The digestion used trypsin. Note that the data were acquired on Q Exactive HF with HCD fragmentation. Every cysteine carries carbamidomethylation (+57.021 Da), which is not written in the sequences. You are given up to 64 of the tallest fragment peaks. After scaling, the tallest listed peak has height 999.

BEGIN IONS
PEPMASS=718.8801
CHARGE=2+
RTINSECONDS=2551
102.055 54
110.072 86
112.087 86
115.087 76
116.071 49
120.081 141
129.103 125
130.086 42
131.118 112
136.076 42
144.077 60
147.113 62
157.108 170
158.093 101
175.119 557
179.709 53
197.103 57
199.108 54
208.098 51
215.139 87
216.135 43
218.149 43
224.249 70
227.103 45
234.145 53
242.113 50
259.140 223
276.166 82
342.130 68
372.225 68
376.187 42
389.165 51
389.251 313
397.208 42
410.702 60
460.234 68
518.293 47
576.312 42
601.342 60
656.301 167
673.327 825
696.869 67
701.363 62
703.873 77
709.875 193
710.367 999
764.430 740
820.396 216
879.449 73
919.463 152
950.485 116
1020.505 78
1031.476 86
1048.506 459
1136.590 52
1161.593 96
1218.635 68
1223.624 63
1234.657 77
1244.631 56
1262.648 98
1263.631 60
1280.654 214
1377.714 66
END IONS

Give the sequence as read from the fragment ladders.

The precursor m/z of 718.8801 at charge 2+ translates to a neutral mass of 1435.746 Da.

The y-ion series, read from the C-terminus, with a start of 19.018 (water plus a proton):
y1 175.119: +156.101 = R
y2 276.166: +101.047 = T
y3 389.251: +113.085 = L/I
y4 518.293: +129.042 = E
y6 764.430: +246.137 = a gap (could be F + V, in either order)
y7 879.449: +115.019 = D
y8 950.485: +71.036 = A
y10 1136.590: +186.105 = a gap (could be S + V, in either order)
y11 1223.624: +87.034 = S
y12 1280.654: +57.030 = G
Last y -> MH+ (whole peptide): 156.10 = R

b series, N-terminal end first, starting from the mass of a proton (1.007):
b 673.327: +672.320 = unidentified residues
b 820.396: +147.069 = F
b 919.463: +99.067 = V
b 1048.506: +129.043 = E
b 1161.593: +113.087 = L/I
b 1262.648: +101.055 = T
Whole peptide (MH+, less water) minus the last b ion: 156.09 = R

Putting the steps together: RGS<gap 186.105>ADFVELTR. This is not a full sequence. L = Leu or Ile.

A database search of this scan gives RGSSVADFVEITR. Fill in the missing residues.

- SV: calculated 186.100, observed 186.105
The peptide's calculated mass is 1435.742 Da.

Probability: 99%
Ions assigned: 175.119 [y1]; 276.166 [y2]; 389.251 [y3]; 518.293 [y4]; 764.430 [y6]; 879.449 [y7]; 950.485 [y8]; 1136.590 [y10]; 1223.624 [y11]; 1280.654 [y12]; 673.327 [b7]; 820.396 [b8]; 410.702 [b8^2+]; 919.463 [b9]; 460.234 [b9^2+]; 1048.506 [b10]; 1161.593 [b11]; 1262.648 [b12]; 157.108 [y1-18]; 158.093 [y1-17]; 259.140 [y2-17]; 372.225 [y3-17]; 1263.631 [y12-17]; 197.103 [b2-17]; 656.301 [b7-17]; 1031.476 [b10-17]; 1244.631 [b12-18]; 1020.505 [a10]; 709.875 [prec-18^2+]; 710.367 [prec-17^2+]; 215.139 [int(IT)]; 376.187 [int(FVE)]; 102.055 [imm. E]; 112.087 [imm. R-17]; 120.081 [imm. F]